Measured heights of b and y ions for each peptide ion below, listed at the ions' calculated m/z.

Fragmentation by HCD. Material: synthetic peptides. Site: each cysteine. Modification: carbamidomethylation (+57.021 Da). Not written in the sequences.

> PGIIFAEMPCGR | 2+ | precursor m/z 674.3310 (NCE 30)
155.0815 37 b2
175.1190 2 y1
232.1404 1 y2
268.1656 65 b3
381.2496 17 b4
392.1711 1 y3
489.2238 23 y4
528.3181 6 b5
599.3552 1 b6
620.2643 23 y5
728.3978 3 b7
749.3069 27 y6
820.3440 49 y7
859.4382 1 b8
967.4124 100 y8
1080.4965 40 y9
1193.5806 5 y10
1250.6021 9 y11

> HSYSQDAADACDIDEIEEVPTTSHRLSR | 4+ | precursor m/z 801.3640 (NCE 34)
175.1190 42 y1
225.0982 21 b2
262.1510 10 y2
359.6432 14 b6++
375.2350 8 y3
388.1616 13 b3
395.1617 20 b7++
430.6803 8 b8++
475.1936 10 b4
523.7123 9 b10++
527.7913 57 y9++
577.3254 44 y10++
603.2521 15 b5
641.8467 42 y11++
706.3680 70 y12++
718.2791 63 b6
762.9101 52 y13++
789.3162 38 b7
827.4314 56 y14++
860.3533 28 b8
884.9448 100 y15++
941.4869 37 y16++
975.3802 40 b9
999.0004 43 y17++
1046.4174 25 b10
1054.5752 9 y9
1079.0156 32 y18++
1114.5342 18 y19++
1172.0477 12 y20++
1321.4750 19 b12

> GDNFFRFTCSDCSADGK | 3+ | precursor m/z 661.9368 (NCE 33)
147.1128 17 y1
173.0557 24 b2
204.1343 84 y2
287.0986 26 b3
319.1612 39 y3
390.1983 21 y4
434.1670 2 b4
477.2303 35 y5
493.2299 4 b8++
500.1790 5 y9++
637.2610 53 y6
702.2875 30 y12++
737.3365 13 b6
752.2880 35 y7
775.8218 100 y13++
839.3199 52 y8
849.3560 44 y14++
884.4050 6 b7
906.3774 26 y15++
985.4526 12 b8
999.3506 26 y9
1100.3983 5 y10
1247.4667 3 y11
1347.5422 18 b11

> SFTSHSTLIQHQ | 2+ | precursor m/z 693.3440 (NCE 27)
147.0764 22 y1
235.1077 23 b2
284.1353 100 y2
336.1554 12 b3
412.1939 23 y3
482.2540 36 y8++
525.2780 19 y4
525.7700 27 y9++
560.2463 27 b5
576.2938 51 y10++
620.3094 52 b11++
638.3621 10 y5
647.2784 20 b6
649.8280 12 y11++
739.4097 20 y6
748.3260 12 b7
826.4418 56 y7
861.4101 40 b8
963.5007 26 y8
974.4942 54 b9
1050.5327 27 y9
1102.5527 94 b10
1151.5803 21 y10
1239.6117 12 b11

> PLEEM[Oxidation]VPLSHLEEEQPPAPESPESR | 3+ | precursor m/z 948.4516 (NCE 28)
175.1190 4 y1
211.1441 10 b2
262.1510 4 y2
340.1867 9 b3
401.1905 3 y7++
469.2293 5 b4
485.2354 5 y9++
488.2463 5 y4
533.7618 100 y10++
575.2784 13 y5
575.2841 13 b10++
616.2647 7 b5
631.8261 4 b11++
696.3474 8 b12++
715.3331 12 b6
760.8687 13 b13++
801.3737 24 y7
812.3859 2 b7
825.3900 16 b14++
872.4108 4 y8
889.4193 38 b15++
916.4265 4 y16++
937.9457 20 b16++
969.4636 32 y9
986.4720 3 b17++
1012.5020 2 b9
1021.9906 4 b18++
1065.0109 12 y19++
1066.5164 72 y10
1114.5452 4 y20++
1194.5750 5 y11
1317.1055 5 y23++
1323.6176 5 y12
1391.6875 3 b12
1452.6602 4 y13
1520.7301 3 b13
1581.7028 2 y14
1649.7727 3 b14
1777.8313 11 b15

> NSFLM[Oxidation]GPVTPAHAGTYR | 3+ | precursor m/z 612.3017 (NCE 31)
175.1190 7 y1
202.0822 19 b2
338.1823 2 y2
349.1506 40 b3
352.6774 15 y6++
388.1959 3 y7++
436.7223 28 y8++
439.2299 1 y3
462.2347 6 b4
487.2462 31 y9++
496.2514 21 y4
536.7803 2 y10++
567.2885 25 y5
585.3067 32 y11++
609.2701 2 b5
613.8174 56 y12++
666.2916 1 b6
670.3268 1 b13++
687.3351 40 y13++
704.3475 14 y6
743.8772 17 y14++
749.3614 2 b15++
775.3846 8 y7
817.4114 4 y15++
872.4373 100 y8
973.4850 27 y9
1072.5535 6 y10
1169.6062 6 y11
1226.6277 14 y12
1339.6464 1 b13

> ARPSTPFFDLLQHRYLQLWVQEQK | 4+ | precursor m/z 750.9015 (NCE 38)
147.1128 33 y1
228.1455 23 b2
275.1714 19 y2
305.6690 15 b6++
404.2140 12 y3
510.2509 8 b9++
513.2780 100 b5
532.2725 20 y4
556.2986 8 b14+++
610.6530 7 b15+++
631.3409 27 y5
687.3643 6 b12++
691.0339 19 b17+++
757.3992 75 b7
814.4388 7 y12++
817.4203 23 y6
833.9443 10 b14++
866.4641 6 b21+++
878.4681 11 y13++
915.4759 10 b15++
930.5043 14 y7
972.0179 9 b16++
1019.4945 98 b9
1036.0472 14 b17++
1092.5892 7 b18++
1122.5999 6 y17++
1132.5786 23 b10